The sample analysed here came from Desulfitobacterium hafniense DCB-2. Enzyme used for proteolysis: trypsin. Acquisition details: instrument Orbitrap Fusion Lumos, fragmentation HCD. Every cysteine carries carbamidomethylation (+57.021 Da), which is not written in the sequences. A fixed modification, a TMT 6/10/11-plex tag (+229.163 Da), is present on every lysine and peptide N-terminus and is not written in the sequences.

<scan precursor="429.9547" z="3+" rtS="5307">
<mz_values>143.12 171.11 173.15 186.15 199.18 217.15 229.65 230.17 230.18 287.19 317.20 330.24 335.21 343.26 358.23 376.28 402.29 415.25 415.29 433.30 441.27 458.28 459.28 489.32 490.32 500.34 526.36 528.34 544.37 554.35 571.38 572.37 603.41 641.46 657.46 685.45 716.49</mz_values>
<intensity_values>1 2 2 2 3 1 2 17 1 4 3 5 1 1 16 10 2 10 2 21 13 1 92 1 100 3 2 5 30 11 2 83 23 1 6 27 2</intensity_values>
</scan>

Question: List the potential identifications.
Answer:
- GATILLGGK (prob. 99%)

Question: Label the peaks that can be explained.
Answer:
143.12  int(LG-CO)
171.11  int(LG)
217.15  y2²⁺
230.17  intact tag
287.19  b1
330.24  a2
358.23  b2
376.28  y1
415.29  y6²⁺
433.30  y2
441.27  b3-H2O
459.28  b3
490.32  y3
544.37  a4
554.35  b4-H2O
572.37  b4
603.41  y4
657.46  a5
685.45  b5
716.49  y5

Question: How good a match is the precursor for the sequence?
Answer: The m/z should be 429.9515 in theory, so the error is +7.4 ppm.

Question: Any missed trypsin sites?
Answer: Missed cleavages: none.

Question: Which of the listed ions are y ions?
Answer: y1, y2, y3, y4, y5 and y6.